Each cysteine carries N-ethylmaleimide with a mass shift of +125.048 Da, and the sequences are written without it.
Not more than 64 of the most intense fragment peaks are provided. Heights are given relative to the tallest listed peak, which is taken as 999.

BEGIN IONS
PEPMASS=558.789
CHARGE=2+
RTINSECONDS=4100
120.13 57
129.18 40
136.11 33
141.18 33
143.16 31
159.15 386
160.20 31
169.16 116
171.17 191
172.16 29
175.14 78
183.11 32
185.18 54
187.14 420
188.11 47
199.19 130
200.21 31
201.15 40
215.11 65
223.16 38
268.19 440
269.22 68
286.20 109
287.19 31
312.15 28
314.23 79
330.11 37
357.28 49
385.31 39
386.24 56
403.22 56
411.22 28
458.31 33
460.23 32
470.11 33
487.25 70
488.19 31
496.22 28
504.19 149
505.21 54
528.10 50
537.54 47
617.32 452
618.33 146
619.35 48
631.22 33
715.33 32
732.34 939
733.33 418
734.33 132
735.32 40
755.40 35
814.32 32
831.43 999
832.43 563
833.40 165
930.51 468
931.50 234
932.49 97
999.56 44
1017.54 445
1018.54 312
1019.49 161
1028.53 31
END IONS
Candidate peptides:
1. VSVVDLTCR | 0.99
Modified residues: only the fixed ones; Monoisotopic mass: 1115.5645 Da; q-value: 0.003; Precursor neutral mass: 1115.563 Da; Termini: one end was not made by the enzyme
What each peak is:
m/z 831.43: y6
m/z 732.34: y5
m/z 832.43: y6 iso1
m/z 930.51: y7
m/z 617.32: y4
m/z 1017.54: y8
m/z 268.19: b3-H2O
m/z 187.14: b2
m/z 733.33: y5 iso1
m/z 159.15: a2
m/z 1018.54: y8 iso1
m/z 931.50: y7 iso1
m/z 504.19: y3
m/z 618.33: y4 iso1
m/z 169.16: b2-H2O
m/z 286.20: b3
m/z 175.14: y1
m/z 487.25: y3-NH3
m/z 386.24: y2-NH3
m/z 403.22: y2
m/z 505.21: y3 iso1
m/z 357.28: a4
m/z 999.56: y8-H2O
m/z 385.31: b4
m/z 715.33: y5-NH3
m/z 814.32: y6-NH3
m/z 488.19: y3-NH3 iso1

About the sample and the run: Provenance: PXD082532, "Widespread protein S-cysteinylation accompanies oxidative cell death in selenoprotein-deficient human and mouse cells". The study's record names Homo sapiens and Mus musculus. The study asks whether disrupting selenocysteine metabolism upstream of GPX4 drives oxidative cell death, measuring protein S-cysteinylation. PSTK-knockout human HT-1080 cells and Txnrd1-knockout mouse Pfa1 cells were treated with or without buthionine sulfoximine to deplete glutathione, in the presence of liproxstatin-1, and cysteinylated, NEM-capped and unmodified cysteines were quantified in the same run. Conditions of this sample: extract: in-gel tryptic digest. Protease used: trypsin. The peptide ions were fragmented by HCD; the mass spectrometer was Orbitrap Fusion Lumos. Fragments were measured at unit resolution, so match them within 0.5 m/z.